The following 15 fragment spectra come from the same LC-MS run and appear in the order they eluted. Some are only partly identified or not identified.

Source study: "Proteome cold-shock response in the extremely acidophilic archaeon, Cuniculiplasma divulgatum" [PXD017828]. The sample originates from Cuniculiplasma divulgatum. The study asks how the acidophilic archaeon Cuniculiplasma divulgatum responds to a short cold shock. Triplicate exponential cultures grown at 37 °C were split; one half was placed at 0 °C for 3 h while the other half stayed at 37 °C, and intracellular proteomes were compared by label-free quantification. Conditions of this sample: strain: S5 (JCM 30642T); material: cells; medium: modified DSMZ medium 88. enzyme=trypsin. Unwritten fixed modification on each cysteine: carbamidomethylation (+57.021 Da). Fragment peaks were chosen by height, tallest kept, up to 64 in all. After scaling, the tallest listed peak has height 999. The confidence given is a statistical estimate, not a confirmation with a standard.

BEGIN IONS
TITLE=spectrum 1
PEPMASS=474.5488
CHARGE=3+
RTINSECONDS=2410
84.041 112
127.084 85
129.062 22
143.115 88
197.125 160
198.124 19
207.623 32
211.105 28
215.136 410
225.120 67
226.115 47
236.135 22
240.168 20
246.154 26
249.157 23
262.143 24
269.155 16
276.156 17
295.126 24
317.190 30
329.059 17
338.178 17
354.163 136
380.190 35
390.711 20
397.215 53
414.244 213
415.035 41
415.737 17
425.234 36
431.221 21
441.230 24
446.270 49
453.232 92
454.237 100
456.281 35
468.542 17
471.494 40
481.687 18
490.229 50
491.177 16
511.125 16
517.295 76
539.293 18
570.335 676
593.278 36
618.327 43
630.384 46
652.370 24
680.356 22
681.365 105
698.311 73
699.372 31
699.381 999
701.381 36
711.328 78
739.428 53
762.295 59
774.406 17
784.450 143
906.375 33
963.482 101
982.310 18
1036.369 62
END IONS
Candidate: VNHEFAMTESEK
Probability correct: 0.60
Also possible: something else [0.40]
Fragment assignments: 593.28 (y5), 276.16 (y2), 468.54 (prec-H2O^3)

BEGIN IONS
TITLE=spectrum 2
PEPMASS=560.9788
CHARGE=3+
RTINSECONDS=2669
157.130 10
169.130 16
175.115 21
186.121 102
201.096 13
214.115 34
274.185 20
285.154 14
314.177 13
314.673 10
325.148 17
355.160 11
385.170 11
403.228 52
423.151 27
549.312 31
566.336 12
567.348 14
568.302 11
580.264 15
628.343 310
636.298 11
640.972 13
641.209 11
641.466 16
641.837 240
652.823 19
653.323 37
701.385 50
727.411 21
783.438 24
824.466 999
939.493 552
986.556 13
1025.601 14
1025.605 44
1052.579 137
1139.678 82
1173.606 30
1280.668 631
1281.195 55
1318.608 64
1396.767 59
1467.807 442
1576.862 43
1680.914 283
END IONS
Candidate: NVALEEPVKPESAVAK
Probability correct: 0.90
PTMs: none
Theoretical neutral mass: 1679.9094 Da
Bonds covered: 4 of 15
From protein: HSP20 family molecular chaperone (CPM_1386, A0A1N5VHN8)
Location: 141-156
Residues whose order the peaks leave open: N1-V2, L4-E6, P7-K9, P10-K16
Fragment assignments: 1467.81 (y14), 1680.91 (prec), 186.12 (a2), 1396.77 (y13), 701.39 (y7), 214.12 (b2), 285.15 (b3), 1025.60 (y10)

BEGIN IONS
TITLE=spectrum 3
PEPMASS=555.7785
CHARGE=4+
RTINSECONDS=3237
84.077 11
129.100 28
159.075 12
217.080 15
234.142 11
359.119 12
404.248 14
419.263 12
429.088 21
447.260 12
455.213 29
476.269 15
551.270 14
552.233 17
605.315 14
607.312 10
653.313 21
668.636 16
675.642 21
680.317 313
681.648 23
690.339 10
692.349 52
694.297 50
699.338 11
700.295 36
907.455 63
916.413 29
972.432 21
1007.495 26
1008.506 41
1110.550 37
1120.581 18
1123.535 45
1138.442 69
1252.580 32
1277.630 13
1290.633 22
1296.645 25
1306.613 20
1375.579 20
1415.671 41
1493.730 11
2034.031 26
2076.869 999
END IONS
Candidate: DAIKDNDAEKIDSLSEELSK
Probability correct: 0.90
PTMs: none
Theoretical neutral mass: 2219.0805 Da
Bonds covered: 9 of 19
From protein: Chaperone protein DnaK (dnaK, A0A1N5UXW8)
Location: 550-569
Residues whose order the peaks leave open: D1-A2, I3-E9, D12-S13, E17-L18, S19-K20
Fragment assignments: 692.35 (y6), 1008.51 (y18-H2O^2), 1415.67 (b13), 1110.55 (prec^2), 1007.50 (y9), 2034.03 (y18), 972.43 (b9), 1120.58 (y10), 476.27 (y4), 551.27 (prec-H2O^4), 605.32 (y5), 159.08 (a2), 234.14 (y2), 699.34 (b13-H2O^2), 607.31 (b11^2)

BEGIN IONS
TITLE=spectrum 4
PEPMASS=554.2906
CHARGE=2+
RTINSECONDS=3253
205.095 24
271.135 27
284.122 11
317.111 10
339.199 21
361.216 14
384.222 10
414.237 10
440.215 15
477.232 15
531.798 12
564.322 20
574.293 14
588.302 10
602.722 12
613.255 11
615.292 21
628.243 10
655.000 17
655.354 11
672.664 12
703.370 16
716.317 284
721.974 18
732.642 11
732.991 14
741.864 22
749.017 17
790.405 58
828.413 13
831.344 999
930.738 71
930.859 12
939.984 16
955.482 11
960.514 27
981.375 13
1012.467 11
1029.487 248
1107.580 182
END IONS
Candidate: FGLSNIDSVR
Probability correct: 0.90
PTMs: none
Theoretical neutral mass: 1106.5720 Da
Bonds covered: 5 of 9
From protein: Molybdenum cofactor biosynthesis protein A (CPM_1325, A0A1N5VD32)
Location: 307-316
Residues whose order the peaks leave open: N5-D7, S8-R10
Fragment assignments: 1107.58 (prec), 790.41 (y7), 960.51 (y9), 205.10 (b2), 703.37 (y6), 361.22 (y3)

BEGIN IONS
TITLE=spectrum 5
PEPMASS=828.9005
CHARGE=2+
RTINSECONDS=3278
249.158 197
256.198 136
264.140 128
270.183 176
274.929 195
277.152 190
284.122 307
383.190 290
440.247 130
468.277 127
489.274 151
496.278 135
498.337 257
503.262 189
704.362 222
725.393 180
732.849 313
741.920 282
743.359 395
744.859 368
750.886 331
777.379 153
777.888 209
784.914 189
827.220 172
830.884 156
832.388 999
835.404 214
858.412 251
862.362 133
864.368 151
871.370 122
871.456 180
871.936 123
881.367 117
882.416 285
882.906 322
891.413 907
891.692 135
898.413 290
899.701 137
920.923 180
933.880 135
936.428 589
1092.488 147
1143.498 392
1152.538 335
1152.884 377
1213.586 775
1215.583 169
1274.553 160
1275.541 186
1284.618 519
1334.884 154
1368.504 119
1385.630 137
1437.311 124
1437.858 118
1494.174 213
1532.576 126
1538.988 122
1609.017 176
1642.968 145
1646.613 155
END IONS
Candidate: VAVIMGSQSDYEVMK
Probability correct: 0.90
PTMs: none
Theoretical neutral mass: 1655.7899 Da
Bonds covered: 4 of 14
From protein: N5-carboxyaminoimidazole ribonucleotide mutase (purE, A0A1R4A5X0)
Location: 4-18
Residues whose order the peaks leave open: V1-V3, G6-Q8, S9-K15
Fragment assignments: 1143.50 (y10), 270.18 (b3), 1274.55 (y11), 871.37 (y7)

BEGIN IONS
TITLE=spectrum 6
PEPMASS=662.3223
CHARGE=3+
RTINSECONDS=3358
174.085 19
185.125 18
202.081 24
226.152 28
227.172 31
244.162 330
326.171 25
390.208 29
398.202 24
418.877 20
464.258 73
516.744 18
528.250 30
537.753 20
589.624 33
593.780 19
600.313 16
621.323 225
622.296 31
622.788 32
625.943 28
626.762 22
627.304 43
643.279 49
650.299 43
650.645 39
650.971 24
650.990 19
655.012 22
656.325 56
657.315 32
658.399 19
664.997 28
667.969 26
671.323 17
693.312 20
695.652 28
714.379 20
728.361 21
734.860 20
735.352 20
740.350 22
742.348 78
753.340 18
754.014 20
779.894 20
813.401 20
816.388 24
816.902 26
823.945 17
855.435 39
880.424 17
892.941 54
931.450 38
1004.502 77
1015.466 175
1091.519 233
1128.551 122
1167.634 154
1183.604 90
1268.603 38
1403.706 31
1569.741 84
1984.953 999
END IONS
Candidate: NSTLNNNVICLVDESHR
Probability correct: 0.99
PTMs: only the fixed ones
Theoretical neutral mass: 1983.9432 Da
Bonds covered: 10 of 16
From protein: type I site-specific deoxyribonuclease (CSP5_1439, A0A1N5VN19)
Location: 380-396
Residues whose order the peaks leave open: N1-S2, T3-L4, N7-V8, E14-R17
Fragment assignments: 1984.95 (prec), 1015.47 (y8), 1128.55 (y9), 1569.74 (y13), 742.35 (y6), 656.33 (prec-H2O^3), 643.28 (y5), 855.44 (y7), 528.25 (y4), 202.08 (b2), 398.20 (b4-H2O), 728.36 (y12^2), 174.09 (a2), 671.32 (y11^2)

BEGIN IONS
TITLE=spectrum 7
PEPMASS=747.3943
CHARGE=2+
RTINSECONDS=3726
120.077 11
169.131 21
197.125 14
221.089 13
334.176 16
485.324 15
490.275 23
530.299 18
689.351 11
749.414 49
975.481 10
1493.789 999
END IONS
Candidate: YGIPVPESYLVEK
Probability correct: 0.90
PTMs: none
Theoretical neutral mass: 1492.7813 Da
Bonds covered: 3 of 12
From protein: Succinate--CoA ligase [ADP-forming] subunit beta (sucC, A0A1N5VES4)
Location: 15-27
Residues whose order the peaks leave open: Y1-G2, P4-V5, P6-K13
Fragment assignments: 1493.79 (prec), 530.30 (b5), 334.18 (b3), 221.09 (b2)

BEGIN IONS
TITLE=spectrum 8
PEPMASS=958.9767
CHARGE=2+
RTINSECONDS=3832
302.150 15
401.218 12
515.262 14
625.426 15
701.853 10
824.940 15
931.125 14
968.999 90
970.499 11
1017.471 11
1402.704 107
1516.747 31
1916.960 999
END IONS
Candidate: GMIVNPETTDDEIEILK
Probability correct: 0.60
Also possible: something else [0.40]
Fragment assignments: 1916.96 (prec), 1402.70 (y12), 1516.75 (y13), 302.15 (b3), 515.26 (b5), 401.22 (b4), 701.85 (y12^2)

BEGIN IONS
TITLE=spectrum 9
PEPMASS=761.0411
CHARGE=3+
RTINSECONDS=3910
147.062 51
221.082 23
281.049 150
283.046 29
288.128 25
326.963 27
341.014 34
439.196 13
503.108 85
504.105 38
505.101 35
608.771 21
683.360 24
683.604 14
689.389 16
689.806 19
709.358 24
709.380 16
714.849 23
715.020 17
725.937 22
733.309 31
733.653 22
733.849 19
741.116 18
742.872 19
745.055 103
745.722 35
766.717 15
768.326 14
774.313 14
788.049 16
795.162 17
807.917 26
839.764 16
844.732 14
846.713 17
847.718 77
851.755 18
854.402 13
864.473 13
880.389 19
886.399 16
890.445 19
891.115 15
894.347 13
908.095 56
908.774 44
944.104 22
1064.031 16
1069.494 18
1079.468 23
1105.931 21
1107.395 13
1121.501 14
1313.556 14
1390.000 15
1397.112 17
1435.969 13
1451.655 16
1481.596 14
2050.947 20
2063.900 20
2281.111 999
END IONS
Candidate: TAHEIDPEWHVLMQATFQK
Probability correct: 0.90
PTMs: none
Theoretical neutral mass: 2280.0997 Da
Bonds covered: 5 of 18
From protein: Vitamin B12-dependent ribonucleotide reductase (CPM_1941, A0A1N5WV52)
Location: 658-676
Residues whose order the peaks leave open: T1-E4, I5-D6, P7-W9, V11-L12, M13-K19
Fragment assignments: 2281.11 (prec), 807.92 (y13^2), 1079.47 (b9), 714.85 (b12^2), 608.77 (b10^2), 439.20 (b4)

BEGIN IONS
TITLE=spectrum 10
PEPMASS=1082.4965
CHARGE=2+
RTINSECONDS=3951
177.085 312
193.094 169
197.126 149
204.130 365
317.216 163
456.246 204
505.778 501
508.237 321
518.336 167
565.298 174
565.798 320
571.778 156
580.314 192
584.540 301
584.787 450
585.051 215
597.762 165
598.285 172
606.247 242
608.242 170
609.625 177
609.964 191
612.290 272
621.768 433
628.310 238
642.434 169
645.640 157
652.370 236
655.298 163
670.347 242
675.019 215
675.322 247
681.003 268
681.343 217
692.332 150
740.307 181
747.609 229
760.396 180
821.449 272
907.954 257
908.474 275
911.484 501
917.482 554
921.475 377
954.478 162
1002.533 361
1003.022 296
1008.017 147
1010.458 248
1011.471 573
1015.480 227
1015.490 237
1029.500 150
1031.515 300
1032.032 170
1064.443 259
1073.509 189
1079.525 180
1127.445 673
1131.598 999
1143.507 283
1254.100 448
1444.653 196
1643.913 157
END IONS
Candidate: GYATDVLWNEPPTEEWEK
Probability correct: 0.60
Also possible: something else [0.40]
Fragment assignments: 1015.48 (y8), 1444.65 (b13), 1073.51 (prec-H2O^2), 193.09 (a2)

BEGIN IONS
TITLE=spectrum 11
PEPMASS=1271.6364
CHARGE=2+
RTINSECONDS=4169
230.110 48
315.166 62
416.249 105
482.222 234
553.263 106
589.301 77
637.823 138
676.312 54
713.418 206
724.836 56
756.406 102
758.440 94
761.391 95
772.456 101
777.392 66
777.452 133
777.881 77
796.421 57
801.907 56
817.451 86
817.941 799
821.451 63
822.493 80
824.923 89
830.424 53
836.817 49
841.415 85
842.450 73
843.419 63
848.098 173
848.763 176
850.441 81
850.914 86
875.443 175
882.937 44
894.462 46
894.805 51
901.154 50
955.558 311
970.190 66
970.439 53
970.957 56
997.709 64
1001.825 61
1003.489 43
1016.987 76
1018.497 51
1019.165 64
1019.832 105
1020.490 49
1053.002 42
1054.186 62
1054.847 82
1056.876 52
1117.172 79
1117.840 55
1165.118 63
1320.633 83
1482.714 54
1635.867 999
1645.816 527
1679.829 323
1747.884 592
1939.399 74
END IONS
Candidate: IYGNELNYSDTVIAFEPSIPATK
Probability correct: 0.60
Also possible: something else [0.40]
Fragment assignments: 713.42 (y7), 416.25 (y4), 842.45 (y8), 1482.71 (b13)

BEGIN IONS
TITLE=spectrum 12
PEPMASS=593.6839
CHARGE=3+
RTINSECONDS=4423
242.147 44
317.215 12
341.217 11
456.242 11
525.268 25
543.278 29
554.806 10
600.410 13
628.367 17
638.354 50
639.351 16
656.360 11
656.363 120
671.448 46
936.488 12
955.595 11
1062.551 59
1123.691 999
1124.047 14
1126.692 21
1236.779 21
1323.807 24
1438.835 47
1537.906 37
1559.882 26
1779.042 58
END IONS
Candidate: IQVDSIPAGNIAAVIGLK
Probability correct: 0.99
PTMs: none
Theoretical neutral mass: 1778.0302 Da
Bonds covered: 9 of 17
From protein: Elongation factor 2 (fusA, A0A1N5VJN9)
Location: 347-364
Residues whose order the peaks leave open: I1-Q2, P7-A8, G9-I11, A13-I15, G16-K18
Fragment assignments: 1123.69 (y12), 1779.04 (prec), 638.35 (b6-H2O), 1438.84 (y15), 671.45 (y7), 242.15 (b2), 1537.91 (y16), 543.28 (b5), 525.27 (b5-H2O), 1323.81 (y14), 1236.78 (y13), 628.37 (a6), 639.35 (b6-H2O M+1), 600.41 (y6), 317.22 (y3), 955.60 (y10), 341.22 (b3), 456.24 (b4), 656.36 (b6)

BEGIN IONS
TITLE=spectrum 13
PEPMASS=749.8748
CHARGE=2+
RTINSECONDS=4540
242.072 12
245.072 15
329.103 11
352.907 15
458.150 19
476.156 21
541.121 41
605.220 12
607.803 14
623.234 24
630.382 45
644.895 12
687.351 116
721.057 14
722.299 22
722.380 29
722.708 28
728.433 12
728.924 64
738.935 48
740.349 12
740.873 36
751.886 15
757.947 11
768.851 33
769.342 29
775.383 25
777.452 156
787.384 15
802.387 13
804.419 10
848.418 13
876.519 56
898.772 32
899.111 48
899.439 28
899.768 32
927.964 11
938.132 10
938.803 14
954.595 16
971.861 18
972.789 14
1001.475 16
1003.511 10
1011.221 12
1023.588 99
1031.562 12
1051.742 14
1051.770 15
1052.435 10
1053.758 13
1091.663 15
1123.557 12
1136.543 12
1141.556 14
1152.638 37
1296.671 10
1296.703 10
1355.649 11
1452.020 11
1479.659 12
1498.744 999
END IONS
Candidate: DSGSEFVFLADLAK
Probability correct: 0.90
PTMs: none
Theoretical neutral mass: 1497.7351 Da
Bonds covered: 6 of 13
From protein: Large ribosomal subunit protein eL18 (rpl18e, A0A1N5VRV6)
Location: 97-110
Residues whose order the peaks leave open: D1-S2, G3-S4, L9-K14
Fragment assignments: 1498.74 (prec), 777.45 (y7), 1023.59 (y9), 876.52 (y8), 630.38 (y6), 1152.64 (y10), 740.87 (prec-H2O^2), 623.23 (b6), 722.30 (b7), 476.16 (b5), 458.15 (b5-H2O), 242.07 (b3-H2O), 605.22 (b6-H2O), 329.10 (b4-H2O), 1296.67 (y12)

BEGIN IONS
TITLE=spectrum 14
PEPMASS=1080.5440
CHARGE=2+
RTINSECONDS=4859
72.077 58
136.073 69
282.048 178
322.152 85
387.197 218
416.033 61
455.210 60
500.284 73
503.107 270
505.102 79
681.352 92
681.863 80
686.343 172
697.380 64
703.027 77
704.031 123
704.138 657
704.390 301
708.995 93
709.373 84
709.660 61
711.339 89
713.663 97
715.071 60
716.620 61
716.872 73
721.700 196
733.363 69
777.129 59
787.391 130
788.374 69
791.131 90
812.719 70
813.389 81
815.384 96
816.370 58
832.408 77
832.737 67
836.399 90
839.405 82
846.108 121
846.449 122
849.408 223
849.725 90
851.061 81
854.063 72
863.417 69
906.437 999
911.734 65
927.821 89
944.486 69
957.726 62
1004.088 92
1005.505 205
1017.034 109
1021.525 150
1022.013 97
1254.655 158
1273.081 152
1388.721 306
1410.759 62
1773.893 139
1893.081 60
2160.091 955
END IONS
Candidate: ESELQEVVQLVGYDALPDR
Probability correct: 0.90
PTMs: none
Theoretical neutral mass: 2159.0746 Da
Bonds covered: 7 of 18
From protein: A-type ATP synthase subunit A (atpA, A0A1N5S1F9)
Location: 464-482
Residues whose order the peaks leave open: E1-V7, V8-L10, D14-A15, P17-R19
Fragment assignments: 906.44 (y8), 2160.09 (prec), 849.41 (y7), 387.20 (y3), 1005.51 (y9), 686.34 (y6), 1254.66 (b11), 1773.89 (b16), 815.38 (b7), 500.28 (y4), 136.07 (imm Y)

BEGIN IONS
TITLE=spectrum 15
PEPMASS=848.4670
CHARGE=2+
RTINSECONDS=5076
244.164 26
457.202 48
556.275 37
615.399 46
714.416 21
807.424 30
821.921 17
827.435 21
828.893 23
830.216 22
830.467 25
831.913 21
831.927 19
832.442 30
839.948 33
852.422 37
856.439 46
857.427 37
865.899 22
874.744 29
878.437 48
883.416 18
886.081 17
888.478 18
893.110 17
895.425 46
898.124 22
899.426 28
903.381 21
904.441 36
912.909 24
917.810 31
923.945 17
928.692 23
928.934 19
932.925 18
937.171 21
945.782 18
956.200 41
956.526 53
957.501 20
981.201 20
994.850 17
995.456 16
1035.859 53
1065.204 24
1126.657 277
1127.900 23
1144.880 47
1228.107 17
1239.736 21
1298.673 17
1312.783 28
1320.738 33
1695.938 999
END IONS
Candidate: AAENALPDLITMLVPK
Probability correct: 0.60
Also possible: something else [0.40]
Fragment assignments: 1695.94 (prec), 1126.66 (y10), 457.20 (b5), 878.44 (b9-NH3), 839.95 (prec-NH3^2), 244.16 (y2), 1239.74 (y11)